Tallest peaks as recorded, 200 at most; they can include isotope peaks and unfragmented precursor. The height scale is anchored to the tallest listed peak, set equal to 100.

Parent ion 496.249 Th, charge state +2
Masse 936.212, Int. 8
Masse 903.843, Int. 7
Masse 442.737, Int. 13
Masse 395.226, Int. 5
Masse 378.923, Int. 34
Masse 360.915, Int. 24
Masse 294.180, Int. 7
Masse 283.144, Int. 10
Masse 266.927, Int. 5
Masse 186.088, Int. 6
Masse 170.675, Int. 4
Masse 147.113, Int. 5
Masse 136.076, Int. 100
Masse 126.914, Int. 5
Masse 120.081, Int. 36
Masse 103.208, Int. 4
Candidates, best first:
* YFANTTFK	fairly confident
Modified residues: none | Molecular formula: C48H66N10O13 | Explained intensity: 62% | Backbone bonds with an ion: 3 of 7 | From protein: ABC transporter permease (HMPREF9195_01191, A0AA87NQZ5) | Position in protein: 160-167 | Stretches of unproven order: Y1-T5
Marked peaks:
mz,ion
136.076,imm Y
120.081,imm F
283.144,a2
294.180,y2
186.088,internal-AN
147.113,y1
395.226,y3

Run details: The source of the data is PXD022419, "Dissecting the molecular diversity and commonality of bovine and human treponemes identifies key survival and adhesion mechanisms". Experimental condition: material: cell pellet. Digestion enzyme: trypsin. These spectra were measured on Q Exactive.